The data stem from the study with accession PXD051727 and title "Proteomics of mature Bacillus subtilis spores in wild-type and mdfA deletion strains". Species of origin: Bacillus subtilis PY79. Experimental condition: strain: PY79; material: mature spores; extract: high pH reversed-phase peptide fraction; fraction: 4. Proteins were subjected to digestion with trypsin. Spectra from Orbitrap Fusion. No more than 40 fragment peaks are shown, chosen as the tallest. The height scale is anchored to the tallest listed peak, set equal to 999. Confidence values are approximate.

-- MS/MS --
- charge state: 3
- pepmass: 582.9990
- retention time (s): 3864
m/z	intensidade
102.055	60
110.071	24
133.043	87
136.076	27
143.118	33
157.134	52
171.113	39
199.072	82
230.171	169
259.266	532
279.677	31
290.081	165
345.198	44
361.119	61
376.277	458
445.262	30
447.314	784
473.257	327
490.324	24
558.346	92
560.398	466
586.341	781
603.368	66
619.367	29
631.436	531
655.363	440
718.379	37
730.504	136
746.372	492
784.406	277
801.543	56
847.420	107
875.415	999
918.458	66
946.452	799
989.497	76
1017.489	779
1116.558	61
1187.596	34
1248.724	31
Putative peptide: [+229.1629]-DQIC[+57.0215]EAAVALAK[+229.1629], probability 99%
Modifications: a TMT 6/10/11-plex tag on the N-terminus, carbamidomethylation on C4 and a TMT 6/10/11-plex tag on K12
Matched intensity: 83%
Cleavages seen: 11 of 11
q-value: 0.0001
From protein: Pyruvate carboxylase (pyc, Q9KWU4)
Neutral mass: 1745.975 Da
Order not shown by the fragments: none
Fragment ions:
* 376.277 = y1
* 447.314 = y2
* 560.398 = y3
* 631.436 = y4
* 730.504 = y5
* 801.543 = y6
* 345.198 = b1
* 473.257 = b2
* 586.341 = b3
* 746.372 = b4
* 875.415 = b5
* 946.452 = b6
* 1017.489 = b7
* 1116.558 = b8
* 1187.596 = b9
* 445.262 = a2
* 558.346 = a3
* 718.379 = a4
* 847.420 = a5
* 918.458 = a6
* 989.497 = a7
* 143.118 = int. AV-CO
* 171.113 = int. AV
* 290.081 = int. C[+57.0215]E
* 361.119 = int. C[+57.0215]EA
* 102.055 = imm(E)
* 133.043 = imm(C(cam))
* 230.171 = whole tag